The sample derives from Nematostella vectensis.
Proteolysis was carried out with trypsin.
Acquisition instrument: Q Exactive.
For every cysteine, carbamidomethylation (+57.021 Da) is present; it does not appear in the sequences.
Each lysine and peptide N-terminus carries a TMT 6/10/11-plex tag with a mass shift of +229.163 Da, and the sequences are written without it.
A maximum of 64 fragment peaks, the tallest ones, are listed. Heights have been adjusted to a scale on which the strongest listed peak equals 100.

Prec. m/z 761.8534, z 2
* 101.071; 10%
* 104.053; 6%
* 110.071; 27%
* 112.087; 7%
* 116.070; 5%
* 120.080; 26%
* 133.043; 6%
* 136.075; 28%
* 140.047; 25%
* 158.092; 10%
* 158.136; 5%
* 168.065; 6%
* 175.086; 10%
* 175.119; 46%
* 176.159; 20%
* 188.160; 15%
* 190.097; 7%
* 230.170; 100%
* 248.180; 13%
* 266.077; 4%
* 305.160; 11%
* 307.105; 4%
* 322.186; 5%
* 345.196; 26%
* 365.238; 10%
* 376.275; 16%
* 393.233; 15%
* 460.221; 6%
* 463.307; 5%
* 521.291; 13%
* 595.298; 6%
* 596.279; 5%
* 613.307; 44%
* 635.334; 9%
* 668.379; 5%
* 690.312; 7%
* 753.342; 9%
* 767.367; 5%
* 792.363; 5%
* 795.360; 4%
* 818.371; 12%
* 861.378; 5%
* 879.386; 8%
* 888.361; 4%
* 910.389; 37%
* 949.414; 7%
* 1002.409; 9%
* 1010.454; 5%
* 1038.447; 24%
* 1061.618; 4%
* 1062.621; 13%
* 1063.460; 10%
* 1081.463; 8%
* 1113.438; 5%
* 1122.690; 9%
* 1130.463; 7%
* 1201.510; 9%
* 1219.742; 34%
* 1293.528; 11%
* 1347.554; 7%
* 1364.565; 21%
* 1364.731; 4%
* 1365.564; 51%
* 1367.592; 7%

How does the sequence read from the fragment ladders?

The precursor has m/z 761.8534 and charge 2+, which gives a neutral mass of 1521.692 Da.

Take water plus a proton (19.018) as the start and read the y series from the C-terminus:
y1 175.119: +156.101 = R
y2 322.186: +147.067 = F
y4 613.307: +291.121 = a gap that could be Q + Y
y6 888.361: +275.054 = a gap that could be C(+57.02) + D
y7 1002.409: +114.048 = N
y8 1130.463: +128.054 = Q
Interval from the last y ion to the full peptide (MH+): 392.24 = Y with the terminal +229.16

b ladder, starting at 1.007 for a proton, read from the N-terminus:
b1 393.233: +392.226 = Y with the terminal +229.16
b2 521.291: +128.058 = Q
b3 635.334: +114.043 = N
b4 795.360: +160.026 = C(+57.02)
b5 910.389: +115.029 = D
b6 1038.447: +128.058 = Q
b7 1201.510: +163.063 = Y
The last b ion falls 303.18 short of MH+ minus water, which corresponds to a gap that could be F + R

The peptide in the match is YQNCDQYFR, at 1521.687 Da by calculation.

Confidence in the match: secure
Fragment matches: 230.170 (intact tag) | 175.119 (y1+) | 613.307 (y4+) | 910.389 (b5+) | 136.075 (Imm-Y) | 120.080 (Imm-F) | 1038.447 (b6+) | 393.233 (b1+) | 521.291 (b2+) | 305.160 (y2-NH3+) | 158.092 (y1-NH3+) | 101.071 (Imm-Q) | 365.238 (a1+) | 1002.409 (y7+) | 635.334 (b3+) | 1201.510 (b7+) | 753.342 (precursor-NH3++) | 112.087 (Imm-R-NH3) | 1130.463 (y8+) | 595.298 (y4-H2O+) | 133.043 (Imm-C(cam)) | 596.279 (y4-NH3+) | 1010.454 (a6+) | 1113.438 (y8-NH3+) | 322.186 (y2+) | 767.367 (a4+) | 795.360 (b4+) | 888.361 (y6+)